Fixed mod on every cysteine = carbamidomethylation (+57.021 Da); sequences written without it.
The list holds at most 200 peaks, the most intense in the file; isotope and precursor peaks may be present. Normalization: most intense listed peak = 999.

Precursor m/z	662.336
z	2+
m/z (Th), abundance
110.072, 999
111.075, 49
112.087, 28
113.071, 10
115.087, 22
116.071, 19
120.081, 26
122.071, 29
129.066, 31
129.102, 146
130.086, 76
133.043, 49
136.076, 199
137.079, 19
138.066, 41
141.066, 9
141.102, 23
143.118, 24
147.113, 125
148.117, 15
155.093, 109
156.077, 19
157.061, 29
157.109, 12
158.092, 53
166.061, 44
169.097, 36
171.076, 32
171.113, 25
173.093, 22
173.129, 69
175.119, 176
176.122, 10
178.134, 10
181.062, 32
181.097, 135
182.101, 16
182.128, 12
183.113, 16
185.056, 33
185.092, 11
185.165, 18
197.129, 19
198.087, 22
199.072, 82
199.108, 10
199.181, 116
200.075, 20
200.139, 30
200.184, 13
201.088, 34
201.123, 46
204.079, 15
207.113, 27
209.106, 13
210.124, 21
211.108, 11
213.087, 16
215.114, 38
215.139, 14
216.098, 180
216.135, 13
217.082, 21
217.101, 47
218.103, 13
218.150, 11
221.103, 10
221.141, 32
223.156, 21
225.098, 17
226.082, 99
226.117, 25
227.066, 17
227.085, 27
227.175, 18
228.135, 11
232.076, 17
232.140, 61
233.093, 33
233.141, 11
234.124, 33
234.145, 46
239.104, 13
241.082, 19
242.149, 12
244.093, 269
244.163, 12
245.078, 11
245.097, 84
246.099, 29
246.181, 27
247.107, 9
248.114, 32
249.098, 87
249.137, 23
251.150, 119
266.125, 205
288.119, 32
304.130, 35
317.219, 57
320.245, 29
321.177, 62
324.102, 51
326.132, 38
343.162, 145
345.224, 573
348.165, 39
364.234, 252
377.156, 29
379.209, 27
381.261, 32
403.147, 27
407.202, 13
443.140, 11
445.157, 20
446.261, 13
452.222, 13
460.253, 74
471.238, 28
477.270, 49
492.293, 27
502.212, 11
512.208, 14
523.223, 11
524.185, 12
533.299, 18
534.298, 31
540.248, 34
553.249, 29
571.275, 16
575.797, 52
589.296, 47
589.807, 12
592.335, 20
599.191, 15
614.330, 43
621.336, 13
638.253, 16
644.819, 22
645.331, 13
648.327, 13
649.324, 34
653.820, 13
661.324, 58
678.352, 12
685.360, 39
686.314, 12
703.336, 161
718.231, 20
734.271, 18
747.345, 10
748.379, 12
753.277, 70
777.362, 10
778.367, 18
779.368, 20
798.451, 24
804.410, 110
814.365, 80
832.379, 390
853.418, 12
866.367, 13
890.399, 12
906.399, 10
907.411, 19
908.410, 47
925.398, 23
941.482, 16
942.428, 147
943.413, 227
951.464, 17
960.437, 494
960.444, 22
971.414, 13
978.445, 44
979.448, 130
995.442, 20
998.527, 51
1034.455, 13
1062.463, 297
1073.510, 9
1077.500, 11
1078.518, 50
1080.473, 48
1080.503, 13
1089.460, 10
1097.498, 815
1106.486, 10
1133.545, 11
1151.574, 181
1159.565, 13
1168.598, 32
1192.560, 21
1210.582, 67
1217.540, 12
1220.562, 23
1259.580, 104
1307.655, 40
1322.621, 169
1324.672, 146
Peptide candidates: {"LLHQENEDLGR": 0.99}
Mods: none
Chemical formula: C55H90N18O20
Calculated monoisotopic mass: 1322.6579 Da
Explained intensity: 55%
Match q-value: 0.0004
Fragment assignments:
110.072: immonium H
1097.498: y9+
345.224: y3+
960.437: y8+
832.379: y7+
244.093: int EN
364.234: b3+
943.413: y8-NH3+
266.125: int HQ
216.098: int EN-CO
175.119: y1+
703.336: y6+
942.428: y8-H2O+
979.448: b8+
251.150: int LH
199.181: a2+
226.082: int EN-H2O
245.097: int EN 13C
814.365: y7-H2O+
460.253: y4+
1210.582: y10+
232.140: y2+
158.092: y1-NH3+
111.075: immonium H 13C
1080.473: y9-NH3+
589.296: y5+
217.101: int EN-CO 13C
215.114: y2-NH3+
540.248: y9-H2O++
246.099: int EN 13C2
112.087: immonium R-NH3
227.085: int EN-H2O 13C
379.209: int LHQ
492.293: b4+
171.113: int LG
143.118: int LG-CO
1192.560: y10-H2O+
217.082: int ED-CO
223.156: int LH-CO
227.175: b2+
227.066: int ED-H2O
218.103: int EN-CO 13C2
653.820: p-NH3++
621.336: b5+
200.184: a2+ 13C
686.314: y6-NH3+
157.109: y1-H2O+
233.141: y2+ 13C
245.078: int ED
176.122: y1+ 13C

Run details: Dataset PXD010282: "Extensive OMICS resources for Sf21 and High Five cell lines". The study's record names Spodoptera frugiperda and Trichoplusia ni. Digested with trypsin. The software merged each recognised isotope cluster into one peak at charge 1.